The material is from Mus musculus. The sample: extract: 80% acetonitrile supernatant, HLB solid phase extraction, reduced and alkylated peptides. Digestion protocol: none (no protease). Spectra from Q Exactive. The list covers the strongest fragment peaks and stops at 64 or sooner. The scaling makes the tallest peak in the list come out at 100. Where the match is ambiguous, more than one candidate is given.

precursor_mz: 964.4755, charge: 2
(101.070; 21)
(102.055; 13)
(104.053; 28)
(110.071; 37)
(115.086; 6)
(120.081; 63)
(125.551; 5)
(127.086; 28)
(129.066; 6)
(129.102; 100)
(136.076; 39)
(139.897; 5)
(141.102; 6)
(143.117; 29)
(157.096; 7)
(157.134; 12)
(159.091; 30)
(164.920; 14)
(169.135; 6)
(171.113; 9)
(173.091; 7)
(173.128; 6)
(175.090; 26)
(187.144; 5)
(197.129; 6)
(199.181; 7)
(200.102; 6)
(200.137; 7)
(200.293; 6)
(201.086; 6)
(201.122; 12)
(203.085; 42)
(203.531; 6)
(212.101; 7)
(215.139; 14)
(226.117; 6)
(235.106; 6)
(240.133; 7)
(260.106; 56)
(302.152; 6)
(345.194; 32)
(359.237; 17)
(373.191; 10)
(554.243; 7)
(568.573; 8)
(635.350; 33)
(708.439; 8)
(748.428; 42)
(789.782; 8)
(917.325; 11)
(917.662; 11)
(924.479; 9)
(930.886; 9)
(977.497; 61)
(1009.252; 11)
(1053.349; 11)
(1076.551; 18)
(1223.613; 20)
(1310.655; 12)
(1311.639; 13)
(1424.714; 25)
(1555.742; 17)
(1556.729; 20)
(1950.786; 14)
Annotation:
  102.055 Imm-E
  104.053 Imm-M
  120.081 Imm-F
  175.090 a2+
  203.085 b2+
  260.106 b3+
  302.152 int(MGI)
  345.194 a4+
  359.237 y3+
  373.191 b4+
  635.350 y5+
  748.428 y6+
  977.497 y8+
  1076.551 y9+
  1223.613 y10+
  1310.655 y11+
  1424.714 y12+
  1555.742 y13+
Assignment: AMGIMNSFVNDIFERIA, very high, 99%
Share of listed intensity explained: 46% | Bonds covered: 11 of 16 | Observed mass: 1926.936 Da | Stretches of unproven order: A1-M2, N10-D11, F13-E14, R15-A17